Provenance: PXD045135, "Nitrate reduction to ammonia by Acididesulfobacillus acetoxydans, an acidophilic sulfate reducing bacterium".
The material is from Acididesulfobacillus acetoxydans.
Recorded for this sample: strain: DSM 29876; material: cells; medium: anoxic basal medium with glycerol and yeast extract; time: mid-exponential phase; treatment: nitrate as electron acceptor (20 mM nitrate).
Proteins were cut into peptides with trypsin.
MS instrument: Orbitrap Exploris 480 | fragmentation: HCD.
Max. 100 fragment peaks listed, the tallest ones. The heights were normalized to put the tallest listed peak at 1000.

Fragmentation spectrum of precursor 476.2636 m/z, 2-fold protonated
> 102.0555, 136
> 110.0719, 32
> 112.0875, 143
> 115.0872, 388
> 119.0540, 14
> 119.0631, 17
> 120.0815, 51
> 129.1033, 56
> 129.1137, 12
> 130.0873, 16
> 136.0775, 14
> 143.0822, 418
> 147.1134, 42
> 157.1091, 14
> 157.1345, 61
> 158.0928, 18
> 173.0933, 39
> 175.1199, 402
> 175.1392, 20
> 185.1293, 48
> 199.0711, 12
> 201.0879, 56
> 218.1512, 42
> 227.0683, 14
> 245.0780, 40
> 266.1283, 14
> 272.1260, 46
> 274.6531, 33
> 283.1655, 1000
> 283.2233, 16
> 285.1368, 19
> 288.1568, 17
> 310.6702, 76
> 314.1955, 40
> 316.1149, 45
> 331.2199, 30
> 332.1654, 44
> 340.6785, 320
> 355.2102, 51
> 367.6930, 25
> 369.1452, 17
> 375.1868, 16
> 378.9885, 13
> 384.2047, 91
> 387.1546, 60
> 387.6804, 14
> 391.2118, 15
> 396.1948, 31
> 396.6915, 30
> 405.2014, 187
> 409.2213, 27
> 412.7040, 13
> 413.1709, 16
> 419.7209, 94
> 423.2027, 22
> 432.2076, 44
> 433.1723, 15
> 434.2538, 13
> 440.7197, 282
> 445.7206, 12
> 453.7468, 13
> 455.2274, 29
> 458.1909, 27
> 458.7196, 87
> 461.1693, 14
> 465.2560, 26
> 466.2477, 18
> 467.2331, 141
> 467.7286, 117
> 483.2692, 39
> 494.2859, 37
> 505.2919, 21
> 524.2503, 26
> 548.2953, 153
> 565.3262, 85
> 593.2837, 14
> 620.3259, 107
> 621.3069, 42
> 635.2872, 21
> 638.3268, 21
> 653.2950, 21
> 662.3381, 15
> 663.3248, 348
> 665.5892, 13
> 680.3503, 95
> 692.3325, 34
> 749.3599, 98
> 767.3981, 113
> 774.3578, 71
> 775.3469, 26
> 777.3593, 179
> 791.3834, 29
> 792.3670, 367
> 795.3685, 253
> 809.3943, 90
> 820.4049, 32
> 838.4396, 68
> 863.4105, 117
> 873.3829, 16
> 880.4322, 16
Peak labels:
110.07  immonium H
120.08  immonium F
129.10  y1-H2O
130.09  y1-NH3
147.11  y1
157.13  a2
185.13  b2
218.15  y2
310.67  y5²⁺
355.21  y3
367.69  b6²⁺
384.20  y6²⁺
419.72  y7²⁺
465.26  y4-H2O
466.25  y4-NH3
483.27  y4
620.33  y5
767.40  y6
838.44  y7
Match: IAFHQHAK
Certainty: 0.90
Competing matches: nothing close
Modified residues: none
Elemental formula: C44H66N14O10
Monoisotopic mass: 950.5086 Da
Precursor mass error: +4.2 ppm
Share of listed intensity explained: 13%
Protein: ABC transporter (DEACI_0432, A0A8S0VVM5)
Location: 100-107
Measured neutral mass: 950.513 Da